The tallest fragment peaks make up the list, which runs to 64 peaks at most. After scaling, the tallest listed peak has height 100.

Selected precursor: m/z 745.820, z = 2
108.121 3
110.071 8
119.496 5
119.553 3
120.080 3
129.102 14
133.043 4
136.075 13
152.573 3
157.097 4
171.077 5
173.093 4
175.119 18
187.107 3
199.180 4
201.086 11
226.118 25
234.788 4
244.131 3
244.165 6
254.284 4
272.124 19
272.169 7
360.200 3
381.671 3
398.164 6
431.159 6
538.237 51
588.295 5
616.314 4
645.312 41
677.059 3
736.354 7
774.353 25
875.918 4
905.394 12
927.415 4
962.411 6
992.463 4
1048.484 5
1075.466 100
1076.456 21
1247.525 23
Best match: GSVGDP(+15.99)GMEGPMGQR (confidence 0.85); GSVGDPGM(+15.99)EGPMGQR (confidence 0.10)
The site of the modification is ambiguous.
Modified residues: oxidation on P6
Explained intensity: 73%
Backbone bonds with an ion: 9 of 14
Protein's organism: Homo sapiens
Annotation for the leading candidate: {"int. VG-CO": 129.102, "int. VG": 157.097, "int. P(+15.99)G": 171.077, "y(1)": 175.119, "int. SV": 187.107, "b(3)-H2O": 226.118, "b(3)": 244.131, "int. VGD": 272.124, "y(3)": 360.200, "b(5)-H2O": 398.164, "int. P(+15.99)GME": 431.159, "y(10)(2+)": 538.237, "y(5)": 588.295, "y(6)": 645.312, "y(7)": 774.353, "y(8)": 905.394, "y(9)": 962.411, "y(10)": 1075.466, "y(12)": 1247.525}

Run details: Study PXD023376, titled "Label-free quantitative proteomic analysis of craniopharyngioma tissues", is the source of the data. The biological source of the sample is Homo sapiens. Experimental condition: material: tumor tissue; clinical group: adamantinomatous craniopharyngioma. Protein cleavage by trypsin. The mass spectrometer used was Q Exactive Plus, with HCD as the fragmentation method.